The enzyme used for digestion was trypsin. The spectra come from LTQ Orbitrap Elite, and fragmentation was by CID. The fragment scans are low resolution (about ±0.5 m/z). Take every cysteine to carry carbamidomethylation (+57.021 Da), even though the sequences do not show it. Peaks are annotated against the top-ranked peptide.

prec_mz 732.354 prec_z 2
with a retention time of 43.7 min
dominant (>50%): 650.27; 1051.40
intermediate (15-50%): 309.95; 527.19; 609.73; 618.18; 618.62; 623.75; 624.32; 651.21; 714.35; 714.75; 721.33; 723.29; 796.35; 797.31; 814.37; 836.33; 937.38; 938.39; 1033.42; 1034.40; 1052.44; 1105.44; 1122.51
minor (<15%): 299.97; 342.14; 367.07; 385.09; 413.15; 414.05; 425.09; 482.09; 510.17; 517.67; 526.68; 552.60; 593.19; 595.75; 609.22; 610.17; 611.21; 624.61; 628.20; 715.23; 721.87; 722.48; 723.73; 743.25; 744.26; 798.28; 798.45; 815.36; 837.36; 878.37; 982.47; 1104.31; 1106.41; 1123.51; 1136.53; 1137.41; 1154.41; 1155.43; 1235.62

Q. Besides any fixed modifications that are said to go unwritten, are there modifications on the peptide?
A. No modifications to list.

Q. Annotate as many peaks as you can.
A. 425.09 y3; 482.09 y4; 650.27 y6; 721.33 y7; 836.33 y8; 937.38 y9; 1051.40 y10; 1122.51 y11; 1235.62 y12; 618.18 y12(2+); 342.14 b3; 413.15 b4; 527.19 b5; 628.20 b6; 743.25 b7; 814.37 b8; 982.47 b10; 1154.41 b12; 1033.42 y10-H2O; 1034.40 y10-NH3; 1105.44 y11-NH3; 510.17 b5-NH3; 796.35 b8-H2O; 797.31 b8-NH3; 1136.53 b12-H2O; 1137.41 b12-NH3; 723.29 precursor-H2O(2+); 651.21 y6 isotope; 798.28 b8-NH3 isotope; 815.36 b8 isotope; 837.36 y8 isotope; 938.39 y9 isotope; 1052.44 y10 isotope; 1106.41 y11-NH3 isotope; 1123.51 y11 isotope; 1155.43 b12 isotope

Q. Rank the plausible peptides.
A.
1. LDIANTDAPAGDYK | almost certain

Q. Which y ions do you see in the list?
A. y3, y4, y6, y7, y8, y9, y10, y11 and y12.

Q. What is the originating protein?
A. Alpha-2-macroglobulin N-terminal region family protein (DLJ82_7155, A0A2Z4YX29, Rhizobium leguminosarum), residues 1243 to 1256 (other genes whose proteins hold it: 22).